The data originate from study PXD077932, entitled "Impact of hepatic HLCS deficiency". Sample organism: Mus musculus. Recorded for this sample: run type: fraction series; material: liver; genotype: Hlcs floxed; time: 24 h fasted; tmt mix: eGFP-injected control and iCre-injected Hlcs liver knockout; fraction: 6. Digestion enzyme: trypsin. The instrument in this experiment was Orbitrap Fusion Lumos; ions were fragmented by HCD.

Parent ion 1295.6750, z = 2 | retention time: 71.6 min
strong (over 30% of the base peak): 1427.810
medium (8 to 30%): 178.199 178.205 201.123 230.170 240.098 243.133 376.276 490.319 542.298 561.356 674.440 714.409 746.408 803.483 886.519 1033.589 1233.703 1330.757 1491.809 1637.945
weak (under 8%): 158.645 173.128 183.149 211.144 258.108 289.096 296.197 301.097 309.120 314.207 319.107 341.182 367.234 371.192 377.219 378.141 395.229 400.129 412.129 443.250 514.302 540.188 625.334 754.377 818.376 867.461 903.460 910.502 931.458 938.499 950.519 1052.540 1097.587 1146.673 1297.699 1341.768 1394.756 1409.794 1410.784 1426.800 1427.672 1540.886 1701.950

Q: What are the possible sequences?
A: SLIEQC(+57.02)SAPLPPSIFM(+15.99)ELANK(+229.16)
Match confidence: confident

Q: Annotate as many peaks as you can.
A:
376.276	y(1)
490.319	y(2)
561.356	y(3)
674.440	y(4)
803.483	y(5)
950.519	y(6)
1097.587	y(7)
1297.699	y(9)
1394.756	y(10)
1491.809	y(11)
746.408	y(11)^2
1701.950	y(13)
201.123	b(2)
314.207	b(3)
443.250	b(4)
818.376	b(7)
886.519	y(6)-64
1033.589	y(7)-64
1146.673	y(8)-64
1233.703	y(9)-64
1330.757	y(10)-64
1427.810	y(11)-64
714.409	y(11)-64^2
1540.886	y(12)-64
1637.945	y(13)-64
296.197	b(3)-18
173.128	a(2)
301.097	int. C(+57.02)SA-18
319.107	int. C(+57.02)SA
371.192	int. IEQ
395.229	int. LPPS
542.298	int. PPSIF
230.170	tag ion

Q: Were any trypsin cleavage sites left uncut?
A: Missed sites: 0.